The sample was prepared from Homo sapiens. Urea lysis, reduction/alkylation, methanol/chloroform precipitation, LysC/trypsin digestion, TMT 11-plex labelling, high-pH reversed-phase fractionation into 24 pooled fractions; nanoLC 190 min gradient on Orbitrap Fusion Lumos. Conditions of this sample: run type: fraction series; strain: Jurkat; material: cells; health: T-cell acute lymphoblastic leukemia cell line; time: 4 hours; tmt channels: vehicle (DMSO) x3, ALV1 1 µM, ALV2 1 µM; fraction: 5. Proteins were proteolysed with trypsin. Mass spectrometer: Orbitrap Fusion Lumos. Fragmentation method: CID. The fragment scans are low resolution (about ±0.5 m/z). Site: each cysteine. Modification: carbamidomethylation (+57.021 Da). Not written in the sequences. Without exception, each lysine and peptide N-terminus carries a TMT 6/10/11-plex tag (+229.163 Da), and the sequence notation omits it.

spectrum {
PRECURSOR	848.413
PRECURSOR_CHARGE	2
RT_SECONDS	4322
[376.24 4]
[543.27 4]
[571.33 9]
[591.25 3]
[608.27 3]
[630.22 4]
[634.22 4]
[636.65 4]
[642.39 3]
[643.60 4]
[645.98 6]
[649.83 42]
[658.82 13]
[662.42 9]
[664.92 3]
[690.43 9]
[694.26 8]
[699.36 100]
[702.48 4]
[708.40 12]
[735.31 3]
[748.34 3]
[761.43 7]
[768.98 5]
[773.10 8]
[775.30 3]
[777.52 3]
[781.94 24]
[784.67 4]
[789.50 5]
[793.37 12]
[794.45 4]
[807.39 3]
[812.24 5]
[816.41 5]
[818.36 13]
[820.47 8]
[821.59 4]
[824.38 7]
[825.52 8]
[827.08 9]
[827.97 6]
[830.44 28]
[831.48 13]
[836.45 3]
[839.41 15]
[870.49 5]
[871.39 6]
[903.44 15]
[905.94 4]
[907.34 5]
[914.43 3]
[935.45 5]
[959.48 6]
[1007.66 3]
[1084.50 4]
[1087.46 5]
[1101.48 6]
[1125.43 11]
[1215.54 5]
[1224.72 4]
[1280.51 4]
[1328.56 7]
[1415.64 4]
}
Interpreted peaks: 793.37 y(7); 907.34 y(8) +N; 1125.43 y(10) +AM[Oxidation]; 571.33 b(3) +NQV; 642.39 b(4) +A; 789.50 b(5) +M[Oxidation]; 903.44 b(6) +N; 1101.48 b(8) +PT; 1215.54 b(9) +N; 1415.64 b(11) +TV; 775.30 y(7)-H2O; 1084.50 b(8)-NH3; 543.27 a(3); 761.43 a(5); 839.41 precursor-H2O^2; 794.45 y(7) 13C
Candidates, best first:
1. NQVAM[Oxidation]NPTNTVFD (90%)
Calculated mass: 1694.8137 Da; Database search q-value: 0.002; Taxon: Homo sapiens; Measured neutral mass: 1694.811 Da; Order not shown by the fragments: N1-V3, P7-T8, T10-V11, F12-D13